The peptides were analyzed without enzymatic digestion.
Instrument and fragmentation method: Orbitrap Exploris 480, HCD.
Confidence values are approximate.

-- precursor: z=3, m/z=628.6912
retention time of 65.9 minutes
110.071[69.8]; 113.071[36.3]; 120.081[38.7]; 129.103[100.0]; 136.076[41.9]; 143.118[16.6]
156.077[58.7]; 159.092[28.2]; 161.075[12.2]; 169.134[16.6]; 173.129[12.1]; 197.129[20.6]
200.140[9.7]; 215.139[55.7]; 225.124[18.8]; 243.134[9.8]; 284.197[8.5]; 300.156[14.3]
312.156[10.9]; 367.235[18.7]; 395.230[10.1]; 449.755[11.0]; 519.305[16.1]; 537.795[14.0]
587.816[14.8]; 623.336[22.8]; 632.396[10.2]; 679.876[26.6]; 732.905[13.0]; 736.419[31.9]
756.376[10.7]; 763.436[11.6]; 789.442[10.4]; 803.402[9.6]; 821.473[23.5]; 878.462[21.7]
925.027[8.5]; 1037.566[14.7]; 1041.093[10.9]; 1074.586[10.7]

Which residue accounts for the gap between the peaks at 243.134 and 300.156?
They sit 57.022 apart, and that matches glycine (G) (residue mass 57.021).

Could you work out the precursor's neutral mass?
1883.052 Da, which is the difference m/z − 1.00728 multiplied by 3.

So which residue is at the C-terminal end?
Histidine [H].

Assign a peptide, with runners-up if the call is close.
ELGIILAHTNLRLFHH [very strong]

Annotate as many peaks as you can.
110.071 -> imm. H, 120.081 -> imm. F, 156.077 -> y1, 215.139 -> a2, 225.124 -> b2-H2O, 243.134 -> b2, 284.197 -> LGI internal, 300.156 -> b3, 395.230 -> b4-H2O, 587.816 -> y9++, 623.336 -> y10++, 679.876 -> y11++, 736.419 -> y12++, 821.473 -> y14++, 1037.566 -> y8

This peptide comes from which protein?
Bifunctional purine biosynthesis protein ATIC (ATIC, P31939, Homo sapiens), residues 577 to 592.

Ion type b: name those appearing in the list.
b2 and b3.

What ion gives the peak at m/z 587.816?
m/z 587.816 is due to y9++, that is, the last 9 residues (HTNLRLFHH), charge 2+.